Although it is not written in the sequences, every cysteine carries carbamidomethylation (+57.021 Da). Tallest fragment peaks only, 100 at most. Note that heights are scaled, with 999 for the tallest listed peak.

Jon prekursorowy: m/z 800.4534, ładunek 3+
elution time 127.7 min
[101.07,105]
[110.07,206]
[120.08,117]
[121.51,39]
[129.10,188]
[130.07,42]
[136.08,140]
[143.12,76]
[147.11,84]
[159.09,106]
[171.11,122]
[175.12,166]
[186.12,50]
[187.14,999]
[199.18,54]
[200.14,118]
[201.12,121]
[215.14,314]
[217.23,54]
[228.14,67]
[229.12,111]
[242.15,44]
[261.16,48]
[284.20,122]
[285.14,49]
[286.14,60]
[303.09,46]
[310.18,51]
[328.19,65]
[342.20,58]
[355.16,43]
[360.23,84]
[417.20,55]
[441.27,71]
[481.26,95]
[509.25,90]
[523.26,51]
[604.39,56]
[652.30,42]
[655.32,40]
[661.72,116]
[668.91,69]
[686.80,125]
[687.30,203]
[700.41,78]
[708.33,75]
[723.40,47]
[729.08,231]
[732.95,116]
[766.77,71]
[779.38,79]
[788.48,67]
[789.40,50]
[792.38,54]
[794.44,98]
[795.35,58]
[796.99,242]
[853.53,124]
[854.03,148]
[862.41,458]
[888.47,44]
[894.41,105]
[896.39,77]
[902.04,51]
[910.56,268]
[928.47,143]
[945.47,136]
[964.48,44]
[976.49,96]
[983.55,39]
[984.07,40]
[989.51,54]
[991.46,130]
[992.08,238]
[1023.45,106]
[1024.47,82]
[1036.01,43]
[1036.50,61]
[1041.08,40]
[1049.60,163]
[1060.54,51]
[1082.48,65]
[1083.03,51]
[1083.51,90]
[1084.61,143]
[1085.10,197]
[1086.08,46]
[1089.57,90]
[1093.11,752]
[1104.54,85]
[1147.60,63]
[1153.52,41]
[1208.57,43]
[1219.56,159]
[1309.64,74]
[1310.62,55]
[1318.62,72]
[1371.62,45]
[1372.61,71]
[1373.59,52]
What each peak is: 175.12 y1 +R, 604.39 y10++, 668.91 y11++ +E, 732.95 y12++ +K, 796.99 y13++ +Q, 853.53 y14++ +I, 910.56 y15++ +N, 992.08 y16++ +Y, 1049.60 y17++ +D, 1093.11 y18++ +S, 729.08 y18+++, 766.77 y19+++ +L, 215.14 b2 +TL, 417.20 b4 +SD, 788.48 y13-NH3++, 902.04 y15-NH3++, 1041.08 y17-NH3++, 187.14 a2, 101.07 imm. Q, 110.07 imm. H, 136.08 imm. Y, 854.03 y14++ 13C
Best candidate: TLSDYNIQKESTLHLVLRLR (99%)
Calculated mass: 2398.3332 Da; Share of listed intensity explained: 41%; Neutral mass: 2398.338 Da; Stretches of unproven order: S11-L19
Probably mixed in: AVLVDLEPGTMDSVR/2 at m/z 801.42, with 171.11 b2, 284.20 b3, 862.41 y8, 991.46 y9, 1104.54 y10, 1219.56 y11

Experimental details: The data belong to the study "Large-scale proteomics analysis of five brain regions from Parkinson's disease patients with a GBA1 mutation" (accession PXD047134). The sample was sourced from Homo sapiens. Experimental condition: material: brain tissue; clinical group: idiopathic Parkinson's disease. For digestion, trypsin was used. Acquisition: HCD on Q Exactive HF.